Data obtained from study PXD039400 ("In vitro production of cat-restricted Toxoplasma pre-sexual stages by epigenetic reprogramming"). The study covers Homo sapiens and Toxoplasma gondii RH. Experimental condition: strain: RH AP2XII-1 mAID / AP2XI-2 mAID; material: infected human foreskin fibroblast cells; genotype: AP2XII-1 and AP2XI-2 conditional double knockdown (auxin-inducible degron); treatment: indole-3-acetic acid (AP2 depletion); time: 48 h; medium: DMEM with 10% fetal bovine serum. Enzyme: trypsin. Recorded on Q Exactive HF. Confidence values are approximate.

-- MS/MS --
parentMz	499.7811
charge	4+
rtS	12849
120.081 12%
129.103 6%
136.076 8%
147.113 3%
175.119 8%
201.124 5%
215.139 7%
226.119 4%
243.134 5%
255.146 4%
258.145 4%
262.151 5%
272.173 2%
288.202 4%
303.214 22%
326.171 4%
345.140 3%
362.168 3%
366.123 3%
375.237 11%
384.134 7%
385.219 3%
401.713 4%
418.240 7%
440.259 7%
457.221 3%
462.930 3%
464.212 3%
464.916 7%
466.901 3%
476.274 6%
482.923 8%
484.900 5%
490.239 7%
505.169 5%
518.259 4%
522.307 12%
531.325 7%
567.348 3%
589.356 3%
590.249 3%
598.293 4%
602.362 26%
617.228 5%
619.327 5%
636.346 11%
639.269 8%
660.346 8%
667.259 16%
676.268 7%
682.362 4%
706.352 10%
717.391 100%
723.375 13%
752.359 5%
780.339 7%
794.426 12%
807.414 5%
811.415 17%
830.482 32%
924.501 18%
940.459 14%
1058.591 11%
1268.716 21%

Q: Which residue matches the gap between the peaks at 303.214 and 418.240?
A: They sit 115.026 apart, and that matches aspartate (D) (residue mass 115.027).

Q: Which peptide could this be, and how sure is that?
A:
1) IEELDKPIDIIDAIDKR (prob. 0.99)

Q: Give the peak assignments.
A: 717.391 [y6], 830.482 [y7], 602.362 [y5], 303.214 [y2], 1268.716 [y11], 1058.591 [y9], 175.119 [y1], 215.139 [a2], 418.240 [y3], 531.325 [y4], 243.134 [b2], 326.171 [int. PID]

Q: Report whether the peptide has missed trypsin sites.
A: Cleavage was missed after K16, for a total of 1.

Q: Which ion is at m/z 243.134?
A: The annotation at m/z 243.134 is b2, which stands for the first 2 residues (IE), charge 1+.

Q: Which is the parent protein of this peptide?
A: Sushi domain-containing protein / SCR repeat-containing protein (BN1205_094080, A0A0F7V482, Toxoplasma gondii), residues 283 to 299 (other genes whose proteins hold it: 1).

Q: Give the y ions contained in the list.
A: y1, y2, y3, y4, y5, y6, y7, y9 and y11.